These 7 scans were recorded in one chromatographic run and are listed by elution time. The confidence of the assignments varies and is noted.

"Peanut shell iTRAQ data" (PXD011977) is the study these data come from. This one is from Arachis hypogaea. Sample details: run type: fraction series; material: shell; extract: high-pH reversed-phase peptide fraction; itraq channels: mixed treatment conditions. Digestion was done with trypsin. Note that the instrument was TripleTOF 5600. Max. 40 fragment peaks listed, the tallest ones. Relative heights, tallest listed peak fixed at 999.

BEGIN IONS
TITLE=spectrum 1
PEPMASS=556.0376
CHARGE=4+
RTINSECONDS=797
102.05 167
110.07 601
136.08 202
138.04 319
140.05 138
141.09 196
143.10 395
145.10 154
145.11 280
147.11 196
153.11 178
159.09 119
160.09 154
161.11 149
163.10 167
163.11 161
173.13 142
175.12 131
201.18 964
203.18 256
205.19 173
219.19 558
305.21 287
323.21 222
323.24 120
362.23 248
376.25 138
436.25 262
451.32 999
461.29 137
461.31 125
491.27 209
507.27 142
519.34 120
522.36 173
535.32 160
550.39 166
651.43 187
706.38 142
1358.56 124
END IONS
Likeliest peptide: (itraq8)-GENESEEEGAIVTVK(itraq8) and a sodium ion in place of a proton (+21.982 Da), position not fixed by the fragments (prob. 0.40) / another sequence or form (prob. 0.60)
Measured neutral mass: 2220.121 Da
Assigned peaks: {"immonium E": 102.05, "cleaved tag": 305.21, "b1": 362.23, "y1": 451.32, "b2": 491.27, "y2": 550.39, "y3": 651.43, "b10": 1358.56}

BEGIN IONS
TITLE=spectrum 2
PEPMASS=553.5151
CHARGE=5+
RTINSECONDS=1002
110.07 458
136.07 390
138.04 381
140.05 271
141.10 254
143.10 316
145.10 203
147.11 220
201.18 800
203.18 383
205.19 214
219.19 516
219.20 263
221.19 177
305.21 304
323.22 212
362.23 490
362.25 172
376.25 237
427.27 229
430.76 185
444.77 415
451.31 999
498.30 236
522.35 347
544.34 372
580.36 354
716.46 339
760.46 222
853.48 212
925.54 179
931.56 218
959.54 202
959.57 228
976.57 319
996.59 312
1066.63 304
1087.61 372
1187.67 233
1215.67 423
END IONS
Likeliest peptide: (itraq8)-REGLQAQQIPASAQSTVLEK(itraq8) isolated at M+1 (prob. 0.75) / (itraq8)-REGLQAQQIPASAQ(deam)STVLEK(itraq8) (prob. 0.15)
Either deamidation, or the instrument picked a heavier isotope.
Measured neutral mass: 2762.539 Da (M+1 peak)
Assigned peaks, taking the likeliest candidate: {"cleaved tag": 305.21, "y1": 451.31, "y2": 580.36, "b4": 760.46, "a6": 931.56, "b6": 959.54, "b7": 1087.61, "a8": 1187.67, "b8": 1215.67}

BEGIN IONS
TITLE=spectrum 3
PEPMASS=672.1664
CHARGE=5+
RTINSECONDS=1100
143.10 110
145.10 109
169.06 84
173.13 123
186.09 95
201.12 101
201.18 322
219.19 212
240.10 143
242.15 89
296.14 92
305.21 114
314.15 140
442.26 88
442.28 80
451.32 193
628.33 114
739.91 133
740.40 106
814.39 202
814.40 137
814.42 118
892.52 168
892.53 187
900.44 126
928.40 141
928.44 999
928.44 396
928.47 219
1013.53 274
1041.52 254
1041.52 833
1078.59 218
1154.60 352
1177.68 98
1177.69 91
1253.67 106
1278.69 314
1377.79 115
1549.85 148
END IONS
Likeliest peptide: (itraq8)-HADADNILVIQQGQATVTVAN(deam)GNNRK(itraq8) (prob. 0.95)
Mods: an iTRAQ 8-plex tag on the N-terminus, deamidation on N21 and an iTRAQ 8-plex tag on K26
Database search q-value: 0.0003
Measured neutral mass: 3355.796 Da
Order taken from the database: A2-D3, A4-D5, I10-Q14, A20-N21, G22-R25
Assigned peaks: {"internal TV-CO": 173.13, "internal QG": 186.09, "internal TV": 201.12, "internal IQ": 242.15, "cleaved tag": 305.21, "b1": 442.28, "y1": 451.32, "b3": 628.33, "y11++": 739.91, "b5": 814.40, "y5": 892.53, "a6": 900.44, "b6": 928.44, "a7": 1013.53, "b7": 1041.52, "y7": 1078.59, "b8": 1154.60, "y8": 1177.68, "b9": 1253.67, "y9": 1278.69, "y10": 1377.79, "y12": 1549.85}

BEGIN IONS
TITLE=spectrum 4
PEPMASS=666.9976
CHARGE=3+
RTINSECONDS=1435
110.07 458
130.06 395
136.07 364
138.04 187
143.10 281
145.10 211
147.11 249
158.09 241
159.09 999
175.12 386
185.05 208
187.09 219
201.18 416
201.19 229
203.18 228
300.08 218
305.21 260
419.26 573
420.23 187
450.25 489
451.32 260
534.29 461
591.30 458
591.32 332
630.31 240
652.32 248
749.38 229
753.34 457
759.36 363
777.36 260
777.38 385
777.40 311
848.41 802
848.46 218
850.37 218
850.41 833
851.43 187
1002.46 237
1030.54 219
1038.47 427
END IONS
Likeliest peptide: (itraq8)-NN(deam)GWAISTPTSDQFR (prob. 0.95)
Mods: an iTRAQ 8-plex tag on the N-terminus and deamidation on N2
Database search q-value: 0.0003
Measured neutral mass: 1997.971 Da
Order taken from the database: S7-T8, T10-D12, Q13-F14
Assigned peaks: {"y1-NH3": 158.09, "immonium W": 159.09, "y1": 175.12, "b1": 419.26, "y3": 450.25, "b2": 534.29, "b3": 591.30, "a4": 749.38, "y6": 753.34, "b4": 777.38, "b5": 848.41, "y7": 850.41, "b7-H2O": 1030.54, "y9": 1038.47}

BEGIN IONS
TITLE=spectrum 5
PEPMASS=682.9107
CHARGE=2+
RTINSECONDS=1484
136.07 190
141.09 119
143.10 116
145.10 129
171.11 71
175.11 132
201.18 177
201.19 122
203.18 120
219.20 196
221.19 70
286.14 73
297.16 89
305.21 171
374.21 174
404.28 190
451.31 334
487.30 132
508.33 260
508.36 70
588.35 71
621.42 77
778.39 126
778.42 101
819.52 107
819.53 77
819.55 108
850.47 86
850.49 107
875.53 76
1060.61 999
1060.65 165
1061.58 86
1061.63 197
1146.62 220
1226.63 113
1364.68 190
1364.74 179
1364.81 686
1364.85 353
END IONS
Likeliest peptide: (itraq8)-PLYVTLAQR (prob. 0.80) / another sequence or form (prob. 0.20)
Measured neutral mass: 1363.807 Da
Assigned peaks: {"immonium Y": 136.07, "cleaved tag": 305.21, "y3": 374.21, "y4": 487.30, "y5": 588.35, "y7": 850.47}

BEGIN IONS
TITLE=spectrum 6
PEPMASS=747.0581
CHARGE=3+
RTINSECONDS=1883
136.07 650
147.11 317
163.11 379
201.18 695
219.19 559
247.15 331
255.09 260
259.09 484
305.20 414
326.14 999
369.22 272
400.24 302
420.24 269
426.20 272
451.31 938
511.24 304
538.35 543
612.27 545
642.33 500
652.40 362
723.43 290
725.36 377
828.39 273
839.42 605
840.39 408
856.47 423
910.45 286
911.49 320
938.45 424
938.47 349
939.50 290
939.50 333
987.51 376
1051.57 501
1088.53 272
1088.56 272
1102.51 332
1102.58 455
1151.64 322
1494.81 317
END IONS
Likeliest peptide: (itraq8)-ANPRVFFDMTIGGQPAGR isolated at M+1 (prob. 0.55) / (itraq8)-AN(deam)PRVFFDMTIGGQPAGR (prob. 0.20) / another sequence or form (prob. 0.25)
Either deamidation, or the instrument picked a heavier isotope.
Measured neutral mass: 2238.152 Da (M+1 peak)
Assigned peaks, taking the likeliest candidate: {"y4": 400.24, "y7": 642.33, "y9": 856.47, "b14-NH3++": 911.49, "y10": 987.51, "y11": 1102.51}

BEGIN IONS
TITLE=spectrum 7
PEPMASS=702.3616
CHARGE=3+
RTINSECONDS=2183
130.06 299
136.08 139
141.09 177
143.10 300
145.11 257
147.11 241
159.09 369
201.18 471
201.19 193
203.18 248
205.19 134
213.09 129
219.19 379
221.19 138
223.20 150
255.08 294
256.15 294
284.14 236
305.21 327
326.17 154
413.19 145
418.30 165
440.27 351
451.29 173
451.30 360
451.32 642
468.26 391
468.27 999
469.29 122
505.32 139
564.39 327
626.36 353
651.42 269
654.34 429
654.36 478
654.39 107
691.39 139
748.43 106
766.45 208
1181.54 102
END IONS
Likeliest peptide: (itraq8)-YWPWEDGTN(deam)SLK(itraq8) (prob. 0.98)
Mods: an iTRAQ 8-plex tag on the N-terminus, deamidation on N9 and an iTRAQ 8-plex tag on K12
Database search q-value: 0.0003
Measured neutral mass: 2104.063 Da
Order taken from the database: P3-D6, G7-T8
Assigned peaks: {"immonium Y": 136.08, "immonium W": 159.09, "cleaved tag": 305.21, "a1": 440.27, "y1": 451.32, "b1": 468.27, "y2": 564.39, "a2": 626.36, "y3": 651.42, "b2": 654.36, "y4": 766.45, "b6": 1181.54}